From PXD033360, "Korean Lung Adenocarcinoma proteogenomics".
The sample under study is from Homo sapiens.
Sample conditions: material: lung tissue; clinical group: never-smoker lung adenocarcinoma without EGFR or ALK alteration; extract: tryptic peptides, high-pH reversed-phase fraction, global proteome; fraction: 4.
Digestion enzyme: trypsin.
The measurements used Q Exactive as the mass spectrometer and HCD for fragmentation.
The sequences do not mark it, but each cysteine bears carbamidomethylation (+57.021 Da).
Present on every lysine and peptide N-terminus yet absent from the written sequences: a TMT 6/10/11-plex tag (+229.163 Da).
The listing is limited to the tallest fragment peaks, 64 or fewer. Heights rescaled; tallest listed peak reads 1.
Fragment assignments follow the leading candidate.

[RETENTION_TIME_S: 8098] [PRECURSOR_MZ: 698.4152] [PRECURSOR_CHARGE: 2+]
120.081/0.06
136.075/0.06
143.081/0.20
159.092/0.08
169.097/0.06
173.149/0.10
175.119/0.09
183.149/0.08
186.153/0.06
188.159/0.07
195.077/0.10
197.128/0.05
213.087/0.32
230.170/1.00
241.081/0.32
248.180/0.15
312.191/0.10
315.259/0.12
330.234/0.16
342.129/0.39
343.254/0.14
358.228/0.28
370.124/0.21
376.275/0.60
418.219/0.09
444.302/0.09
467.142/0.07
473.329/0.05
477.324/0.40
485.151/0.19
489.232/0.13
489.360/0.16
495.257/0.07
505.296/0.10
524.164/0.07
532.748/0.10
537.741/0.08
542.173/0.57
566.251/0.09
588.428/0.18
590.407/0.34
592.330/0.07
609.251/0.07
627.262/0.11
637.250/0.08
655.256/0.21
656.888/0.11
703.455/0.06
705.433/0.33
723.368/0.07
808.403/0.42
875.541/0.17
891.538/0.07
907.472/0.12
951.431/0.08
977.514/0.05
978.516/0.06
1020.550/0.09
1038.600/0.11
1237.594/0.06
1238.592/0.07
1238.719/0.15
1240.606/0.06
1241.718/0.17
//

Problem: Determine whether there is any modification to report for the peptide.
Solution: No modifications to list.

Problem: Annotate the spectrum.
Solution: 230.170 is intact tag, 376.275 is y1, 808.403 is b5, 358.228 is b1, 588.428 is y3, 489.360 is y2, 330.234 is a1, 907.472 is b6, 1038.600 is y7, 505.296 is b2, 1020.550 is b7, 891.538 is y6, 592.330 is b3, 703.455 is y4, 120.081 is immonium F

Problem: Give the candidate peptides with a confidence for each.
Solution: QFSTDVLK [99%]

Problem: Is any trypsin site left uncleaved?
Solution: Missed cleavages: none.

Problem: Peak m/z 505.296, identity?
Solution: mz=505.296; ion=b2; description=the first 2 residues (QF), charge 1+